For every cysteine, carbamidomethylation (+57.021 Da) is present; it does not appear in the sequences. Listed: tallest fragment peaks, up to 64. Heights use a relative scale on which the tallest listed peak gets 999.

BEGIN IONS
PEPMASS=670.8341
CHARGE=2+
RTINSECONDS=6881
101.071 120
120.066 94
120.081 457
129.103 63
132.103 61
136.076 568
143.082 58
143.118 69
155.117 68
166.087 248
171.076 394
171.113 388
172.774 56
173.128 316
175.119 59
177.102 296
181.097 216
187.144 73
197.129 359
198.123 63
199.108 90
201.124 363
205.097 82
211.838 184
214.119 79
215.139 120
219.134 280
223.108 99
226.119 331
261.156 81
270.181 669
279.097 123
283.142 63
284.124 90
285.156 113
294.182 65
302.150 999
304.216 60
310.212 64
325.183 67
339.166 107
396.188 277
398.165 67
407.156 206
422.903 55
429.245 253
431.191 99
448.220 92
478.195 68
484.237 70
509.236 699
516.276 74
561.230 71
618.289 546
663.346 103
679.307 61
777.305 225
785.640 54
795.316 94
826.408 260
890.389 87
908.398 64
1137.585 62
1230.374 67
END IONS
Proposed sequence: YDQATDTILTVT [99%]
Modifications: none
Elemental formula: C58H93N13O23
Monoisotopic mass: 1339.6507 Da
Cleavages seen: 7 of 11
Protein: Talin-1 (TLN1, Q9Y490)
Protein positions: 798-809
Species: Homo sapiens
Precursor neutral mass: 1339.654 Da
Specificity: one end was not made by the enzyme
Interpreted peaks: immonium Q at 101.071, y1 at 120.066, immonium Y at 136.076, y2-H2O at 201.124, y2 at 219.134, b2 at 279.097, b3 at 407.156, b4 at 478.195, b5-H2O at 561.230, b7-H2O at 777.305, b7 at 795.316, b8-H2O at 890.389, b8 at 908.398

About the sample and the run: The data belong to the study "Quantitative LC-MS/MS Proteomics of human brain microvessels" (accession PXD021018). The sample analysed here came from Homo sapiens. Conditions of this sample: material: brain microvessels; extract: tryptic peptides (FASP). Protein digestion was performed with trypsin. Precursors were fragmented using HCD; instrument: Q Exactive HF.